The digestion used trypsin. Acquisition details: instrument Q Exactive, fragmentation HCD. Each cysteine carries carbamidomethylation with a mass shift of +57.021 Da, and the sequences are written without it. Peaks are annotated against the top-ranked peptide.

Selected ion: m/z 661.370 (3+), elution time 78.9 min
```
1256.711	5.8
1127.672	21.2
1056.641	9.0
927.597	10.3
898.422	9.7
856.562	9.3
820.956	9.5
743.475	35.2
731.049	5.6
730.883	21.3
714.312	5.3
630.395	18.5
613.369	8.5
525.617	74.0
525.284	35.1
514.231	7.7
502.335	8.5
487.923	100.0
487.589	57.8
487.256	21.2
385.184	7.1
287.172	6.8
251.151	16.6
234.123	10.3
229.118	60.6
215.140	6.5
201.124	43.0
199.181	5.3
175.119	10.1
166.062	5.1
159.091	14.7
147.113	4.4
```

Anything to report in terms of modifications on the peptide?
Yes; a diglycine remnant of ubiquitin on K14.

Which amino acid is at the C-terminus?
Residue: lysine (K).

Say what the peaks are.
y1+ at 147.113, y3+ at 502.335, y4+ at 630.395, y5+ at 743.475, y6+ at 856.562, y7+ at 927.597, y8+ at 1056.641, y9+ at 1127.672, y10+ at 1256.711, y13++ at 820.956, b2+ at 229.118, y4-NH3+ at 613.369, a2+ at 201.124, PTW internal at 385.184, PTWE internal at 514.231, PTWEAE internal at 714.312, imm. W at 159.091

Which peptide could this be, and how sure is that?
1) VELPTWEAEAIIQK[GG]IK: 99%

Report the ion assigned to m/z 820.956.
m/z 820.956 is identified as y13++, representing the last 13 residues (PTWEAEAIIQKIK), charge 2+.

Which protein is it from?
Phosphatidylinositol 3,4,5-trisphosphate 5-phosphatase 1 (Inpp5d, Q9ES52), residues 595 to 610.

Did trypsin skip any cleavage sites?
Zero.